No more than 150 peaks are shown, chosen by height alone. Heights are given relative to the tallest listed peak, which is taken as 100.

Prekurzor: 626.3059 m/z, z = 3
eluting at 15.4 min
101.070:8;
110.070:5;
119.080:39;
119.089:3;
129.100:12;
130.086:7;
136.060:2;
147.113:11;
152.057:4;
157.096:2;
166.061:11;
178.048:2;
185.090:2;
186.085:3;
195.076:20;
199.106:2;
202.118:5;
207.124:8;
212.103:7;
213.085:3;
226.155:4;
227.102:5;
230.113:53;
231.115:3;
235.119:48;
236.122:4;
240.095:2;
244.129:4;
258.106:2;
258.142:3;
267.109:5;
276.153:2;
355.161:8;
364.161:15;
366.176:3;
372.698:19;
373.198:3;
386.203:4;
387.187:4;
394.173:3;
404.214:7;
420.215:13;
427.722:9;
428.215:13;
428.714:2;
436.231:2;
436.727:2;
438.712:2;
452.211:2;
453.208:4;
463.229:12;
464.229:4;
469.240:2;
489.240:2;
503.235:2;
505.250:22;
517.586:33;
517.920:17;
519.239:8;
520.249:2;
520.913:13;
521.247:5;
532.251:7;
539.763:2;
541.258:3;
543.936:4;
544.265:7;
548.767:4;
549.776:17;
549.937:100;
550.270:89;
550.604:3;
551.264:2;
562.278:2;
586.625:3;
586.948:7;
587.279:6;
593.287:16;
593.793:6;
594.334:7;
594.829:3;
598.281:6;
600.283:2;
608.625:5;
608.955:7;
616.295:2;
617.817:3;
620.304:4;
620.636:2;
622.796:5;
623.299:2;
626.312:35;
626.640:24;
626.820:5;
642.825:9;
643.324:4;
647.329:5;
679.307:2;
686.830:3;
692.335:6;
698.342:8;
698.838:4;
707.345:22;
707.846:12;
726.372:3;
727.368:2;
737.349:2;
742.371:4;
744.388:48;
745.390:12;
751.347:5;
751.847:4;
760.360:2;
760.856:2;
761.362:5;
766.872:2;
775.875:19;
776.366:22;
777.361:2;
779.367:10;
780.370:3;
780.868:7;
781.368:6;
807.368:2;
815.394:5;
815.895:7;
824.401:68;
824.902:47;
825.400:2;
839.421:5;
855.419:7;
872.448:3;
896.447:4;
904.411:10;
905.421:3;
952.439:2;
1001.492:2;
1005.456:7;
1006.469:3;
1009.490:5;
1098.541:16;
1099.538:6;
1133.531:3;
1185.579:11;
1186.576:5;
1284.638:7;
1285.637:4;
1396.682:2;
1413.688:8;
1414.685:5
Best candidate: TQPHEVSPEQPKDQEK
Certainty: 99%
Precursor mass error: -0.2 ppm
Share of listed intensity explained: 72%
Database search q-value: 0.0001
Protein: Protein piccolo (PCLO, Q9Y6V0)
Measured neutral mass: 1875.896 Da
Order taken from the database: T1-Q2
Ions assigned:
| m/z | ion |
|---|---|
| 101.070 | imm(Q) |
| 110.070 | imm(H) |
| 129.100 | y1-18 |
| 130.086 | y1-17 |
| 147.113 | y1 |
| 199.106 | PE-28 internal |
| 202.118 | a2 |
| 207.124 | PH-28 internal |
| 212.103 | b2-18 |
| 213.085 | b2-17 |
| 226.155 | PK internal |
| 227.102 | PE internal |
| 230.113 | b2 |
| 231.115 | b2 13C |
| 235.119 | PH internal |
| 236.122 | PH internal 13C |
| 240.095 | EQ-18 internal |
| 244.129 | KD internal |
| 258.106 | EQ internal |
| 258.142 | y2-18 |
| 267.109 | HE internal |
| 276.153 | y2 |
| 355.161 | PEQ internal |
| 364.161 | PHE internal |
| 366.176 | HEV internal |
| 372.698 | y6^2 |
| 373.198 | y6^2 13C |
| 386.203 | y3-18 |
| 387.187 | y3-17 |
| 404.214 | y3 |
| 427.722 | y7-18^2 |
| 428.215 | y7-17^2 |
| 428.714 | y7-17^2 13C |
| 436.727 | y7^2 |
| 438.712 | b8^2 |
| 452.211 | PEQP internal |
| 453.208 | HEVS internal |
| 463.229 | PHEV internal |
| 464.229 | PHEV internal 13C |
| 469.240 | QPKD internal |
| 503.235 | b9^2 |
| 517.586 | y13^3 |
| 517.920 | y13^3 13C |
| 519.239 | y4 |
| 541.258 | y9-17^2 |
| 549.776 | y9^2 |
| 549.937 | y14^3 |
| 550.270 | y14^3 13C |
| 550.604 | y14^3 13C2 |
| 593.287 | y10^2 |
| 593.793 | y10^2 13C |
| 598.281 | PKDQE internal |
| 620.304 | p-18^3 |
| 620.636 | p-18^3 13C |
| 642.825 | y11^2 |
| 643.324 | y11^2 13C |
| 647.329 | y5 |
| 692.335 | b6 |
| 698.342 | y12-18^2 |
| 698.838 | y12-18^2 13C |
| 707.345 | y12^2 |
| 707.846 | y12^2 13C |
| 726.372 | y6-18 |
| 737.349 | b13^2 |
| 744.388 | y6 |
| 745.390 | y6 13C |
| 761.362 | b7-18 |
| 766.872 | y13-18^2 |
| 775.875 | y13^2 |
| 779.367 | b7 |
| 780.370 | b7 13C |
| 815.394 | y14-18^2 |
| 815.895 | y14-17^2 |
| 824.401 | y14^2 |
| 824.902 | y14^2 13C |
| 825.400 | y14^2 13C2 |
| 855.419 | y7-17 |
| 872.448 | y7 |
| 1001.492 | y8 |
| 1005.456 | b9 |
| 1098.541 | y9 |
| 1099.538 | y9 13C |
| 1133.531 | b10 |
| 1185.579 | y10 |
| 1186.576 | y10 13C |
| 1284.638 | y11 |
| 1285.637 | y11 13C |
| 1413.688 | y12 |
| 1414.685 | y12 13C |

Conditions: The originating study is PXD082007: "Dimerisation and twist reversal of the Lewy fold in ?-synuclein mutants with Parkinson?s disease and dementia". The material is from Homo sapiens. Experimental condition: material: brain; extract: sarkosyl-insoluble fraction; method: label-free LC-MS/MS, Q Exactive Plus. Enzymatic digestion was performed using trypsin. Ion dissociation was performed by HCD.